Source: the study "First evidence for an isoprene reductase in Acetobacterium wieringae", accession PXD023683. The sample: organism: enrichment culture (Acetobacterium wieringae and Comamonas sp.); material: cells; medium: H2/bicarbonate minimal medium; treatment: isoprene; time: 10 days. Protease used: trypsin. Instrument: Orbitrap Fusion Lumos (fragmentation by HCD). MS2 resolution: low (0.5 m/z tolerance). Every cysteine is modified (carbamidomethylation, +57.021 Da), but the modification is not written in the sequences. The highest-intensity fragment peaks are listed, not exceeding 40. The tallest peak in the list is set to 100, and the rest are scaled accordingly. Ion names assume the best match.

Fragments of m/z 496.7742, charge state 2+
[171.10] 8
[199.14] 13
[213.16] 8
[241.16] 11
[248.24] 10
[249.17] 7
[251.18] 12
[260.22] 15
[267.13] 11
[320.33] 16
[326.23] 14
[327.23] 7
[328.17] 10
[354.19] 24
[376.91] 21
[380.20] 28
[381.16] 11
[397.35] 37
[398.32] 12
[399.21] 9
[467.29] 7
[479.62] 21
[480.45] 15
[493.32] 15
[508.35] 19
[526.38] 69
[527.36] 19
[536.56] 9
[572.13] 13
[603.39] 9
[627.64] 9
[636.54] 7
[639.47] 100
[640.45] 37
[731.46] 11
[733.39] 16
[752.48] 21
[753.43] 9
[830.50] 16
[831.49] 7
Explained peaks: 260.22 [y2] | 397.35 [y3] | 526.38 [y4] | 639.47 [y5] | 320.33 [y5++] | 752.48 [y6] | 376.91 [y6++] | 241.16 [b2] | 354.19 [b3] | 467.29 [b4] | 733.39 [b6] | 508.35 [y4-H2O] | 213.16 [a2] | 326.23 [a3] | 398.32 [y3 M+1] | 527.36 [y4 M+1] | 640.45 [y5 M+1] | 753.43 [y6 M+1]
Peptide matches:
  (pyro)-QEILEHLK (confidence 0.99)
Formula: C45H73N11O14; Theoretical neutral mass: 991.5338 Da; Precursor error: +0.0 ppm; Observed mass: 991.534 Da